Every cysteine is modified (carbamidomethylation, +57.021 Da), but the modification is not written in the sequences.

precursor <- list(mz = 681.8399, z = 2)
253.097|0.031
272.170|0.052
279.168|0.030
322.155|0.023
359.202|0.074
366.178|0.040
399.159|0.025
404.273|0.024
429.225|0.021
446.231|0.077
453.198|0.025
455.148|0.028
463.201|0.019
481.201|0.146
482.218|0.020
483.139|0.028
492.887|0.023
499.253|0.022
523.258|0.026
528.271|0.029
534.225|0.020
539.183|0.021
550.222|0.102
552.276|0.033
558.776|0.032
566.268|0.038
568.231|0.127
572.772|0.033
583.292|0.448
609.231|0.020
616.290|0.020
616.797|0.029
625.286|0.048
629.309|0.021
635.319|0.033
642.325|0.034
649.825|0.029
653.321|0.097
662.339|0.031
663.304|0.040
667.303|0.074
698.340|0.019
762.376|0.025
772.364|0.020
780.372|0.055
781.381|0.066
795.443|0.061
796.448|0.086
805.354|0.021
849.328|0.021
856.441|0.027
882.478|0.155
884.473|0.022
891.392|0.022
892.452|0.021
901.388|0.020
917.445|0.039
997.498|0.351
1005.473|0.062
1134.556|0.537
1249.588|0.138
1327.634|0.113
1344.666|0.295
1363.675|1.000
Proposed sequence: LDHDSLVHSSPR
Conf.: 99%
Monoisotopic mass: 1361.6688 Da
Backbone bonds with an ion: 9 of 11
Protein: Prostaglandin F2 receptor negative regulator (PTGFRN, F1MT41)
Protein positions: 334-345
Precursor neutral mass: 1361.665 Da
Peak identities:
- y10, 1134.56
- y5, 583.29
- y9, 997.50
- y8, 882.48
- b4, 481.20
- y11, 1249.59
- b5, 568.23
- b5-H2O, 550.22
- y4, 446.23
- y3, 359.20
- y7, 795.44
- b7, 780.37
- y2, 272.17
- y11++, 625.29
- b3, 366.18
- b6-H2O, 663.30
- b8, 917.45
- y5-NH3, 566.27
- y10-H2O++, 558.78
- y11-H2O++ iso1, 616.80
- DHDS internal, 455.15
- b7-H2O, 762.38
- y9++, 499.25
- y11-H2O++, 616.29

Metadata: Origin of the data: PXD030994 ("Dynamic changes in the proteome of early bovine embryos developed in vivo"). This one is from Bos taurus. The digest was prepared with trypsin. Acquisition instrument: timsTOF Pro.